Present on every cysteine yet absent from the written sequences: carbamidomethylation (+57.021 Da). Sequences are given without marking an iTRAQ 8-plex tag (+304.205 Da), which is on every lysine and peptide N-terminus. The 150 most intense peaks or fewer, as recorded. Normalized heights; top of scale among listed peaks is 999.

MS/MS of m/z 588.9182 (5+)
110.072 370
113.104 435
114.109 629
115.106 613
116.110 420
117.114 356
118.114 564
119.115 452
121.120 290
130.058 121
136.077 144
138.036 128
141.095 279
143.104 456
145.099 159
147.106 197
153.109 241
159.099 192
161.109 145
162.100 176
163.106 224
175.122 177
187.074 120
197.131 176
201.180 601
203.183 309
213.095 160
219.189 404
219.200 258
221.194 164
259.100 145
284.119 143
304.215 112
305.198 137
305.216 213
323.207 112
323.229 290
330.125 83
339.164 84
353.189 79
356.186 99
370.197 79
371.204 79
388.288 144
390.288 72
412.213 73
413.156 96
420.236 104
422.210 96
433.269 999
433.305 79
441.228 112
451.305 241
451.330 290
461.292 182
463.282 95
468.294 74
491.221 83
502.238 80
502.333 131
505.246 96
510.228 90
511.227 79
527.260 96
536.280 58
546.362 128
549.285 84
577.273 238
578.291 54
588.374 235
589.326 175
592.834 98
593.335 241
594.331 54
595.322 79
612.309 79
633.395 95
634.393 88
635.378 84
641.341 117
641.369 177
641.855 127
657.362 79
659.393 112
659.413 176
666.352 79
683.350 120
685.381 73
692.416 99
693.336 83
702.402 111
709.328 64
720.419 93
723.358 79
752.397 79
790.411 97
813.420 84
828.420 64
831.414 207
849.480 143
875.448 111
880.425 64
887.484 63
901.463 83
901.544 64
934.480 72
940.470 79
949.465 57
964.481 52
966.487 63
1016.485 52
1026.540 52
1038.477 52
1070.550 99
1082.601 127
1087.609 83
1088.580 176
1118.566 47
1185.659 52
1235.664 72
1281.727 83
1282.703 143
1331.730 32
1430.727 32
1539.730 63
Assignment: QISSEM(ox)ACKPPGEEIAHK (medium); else QISSEMSCKPPGEEIAHK (very low)
Measured neutral mass: 2939.555 Da
Interpreted peaks for the first candidate:
- 433.269: b1
- 114.109: tag reporter
- 115.106: tag reporter
- 118.114: tag reporter
- 119.115: tag reporter
- 113.104: tag reporter
- 116.110: tag reporter
- 110.072: imm H
- 117.114: tag reporter
- 121.120: tag reporter
- 305.216: whole tag
- 641.369: y9++
- 659.413: y3
- 849.480: b5
- 546.362: b2
- 702.402: b4-H2O
- 592.834: y8++
- 633.395: b3
- 720.419: b4
- 1087.609: y7
- 1281.727: y9
- 901.544: y5

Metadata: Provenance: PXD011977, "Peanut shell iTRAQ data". Sampled organism(s): Arachis hypogaea. Sample details: run type: fraction series; material: shell; extract: high-pH reversed-phase peptide fraction; itraq channels: mixed treatment conditions. Proteolysis was carried out with trypsin. Instrument for these spectra: TripleTOF 5600.